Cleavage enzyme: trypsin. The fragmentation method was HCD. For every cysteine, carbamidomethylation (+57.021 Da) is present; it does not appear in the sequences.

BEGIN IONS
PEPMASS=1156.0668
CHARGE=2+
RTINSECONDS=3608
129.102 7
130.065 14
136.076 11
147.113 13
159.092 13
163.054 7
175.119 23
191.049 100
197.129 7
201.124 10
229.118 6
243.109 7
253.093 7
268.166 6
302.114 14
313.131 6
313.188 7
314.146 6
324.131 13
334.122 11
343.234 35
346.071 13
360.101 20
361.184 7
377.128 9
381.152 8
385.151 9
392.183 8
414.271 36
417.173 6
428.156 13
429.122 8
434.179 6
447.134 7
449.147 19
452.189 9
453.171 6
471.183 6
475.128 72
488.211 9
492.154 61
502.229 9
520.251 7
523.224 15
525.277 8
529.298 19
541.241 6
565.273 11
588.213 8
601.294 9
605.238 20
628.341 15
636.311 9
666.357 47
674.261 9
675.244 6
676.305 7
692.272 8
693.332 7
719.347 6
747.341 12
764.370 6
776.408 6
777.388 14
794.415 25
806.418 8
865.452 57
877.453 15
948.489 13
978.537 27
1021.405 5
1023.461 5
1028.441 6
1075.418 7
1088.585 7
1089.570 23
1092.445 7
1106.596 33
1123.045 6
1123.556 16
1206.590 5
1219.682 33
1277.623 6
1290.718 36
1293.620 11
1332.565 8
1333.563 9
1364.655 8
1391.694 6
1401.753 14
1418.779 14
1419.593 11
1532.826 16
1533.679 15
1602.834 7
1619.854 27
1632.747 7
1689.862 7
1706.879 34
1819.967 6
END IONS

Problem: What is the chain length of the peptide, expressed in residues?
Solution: Number of residues: 20.

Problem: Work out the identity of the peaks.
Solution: 147.113 y1 +K | 343.234 y3 +PV | 414.271 y4 +A | 529.298 y5 +D | 666.357 y6 +H | 794.415 y7 +Q | 865.452 y8 +A | 978.537 y9 +I | 1106.596 y10 +Q | 1219.682 y11 +I | 1290.718 y12 +A | 1418.779 y13 +Q | 1532.826 y14 +N | 1619.854 y15 +S | 1706.879 y16 +S | 1819.967 y17 +L | 191.049 b1 +[+43.0058]-M[+15.9949] | 377.128 b2 +W | 492.154 b3 +D | 605.238 b4 +L | 692.272 b5 +S | 1021.405 b8 +SNQ | 1092.445 b9 +A | 129.102 y1-H2O | 776.408 y7-H2O | 777.388 y7-NH3 | 1088.585 y10-H2O | 1089.570 y10-NH3 | 1401.753 y13-NH3 | 1602.834 y15-NH3 | 1689.862 y16-NH3 | 313.131 b2-CH4SO | 428.156 b3-CH4SO | 541.241 b4-CH4SO | 674.261 b5-H2O | 1028.441 b9-CH4SO | 1075.418 b9-NH3 | 163.054 a1 | 197.129 internal PV | 201.124 internal LS | 229.118 internal DL | 243.109 internal NQ | 253.093 internal HD | 268.166 internal APV | 302.114 internal WD | 313.188 internal QAI | 314.146 internal NQA | 324.131 internal HDA | 381.152 internal QHD | 417.173 internal SSNQ | 452.189 internal AQHD | 502.229 internal WDLS | 159.092 immonium W

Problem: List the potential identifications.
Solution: [+43.0058]-M[+15.9949]WDLSSNQAIQIAQHDAPVK, 99%

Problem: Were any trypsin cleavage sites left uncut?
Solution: None were missed.

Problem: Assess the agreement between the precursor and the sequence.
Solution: Referenced to the computed m/z of 1156.0604, the error is +5.5 ppm.

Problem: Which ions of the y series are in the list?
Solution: y1, y3, y4, y5, y6, y7, y8, y9, y10, y11, y12, y13, y14, y15, y16 and y17.

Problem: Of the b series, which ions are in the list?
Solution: b1, b2, b3, b4, b5, b8 and b9.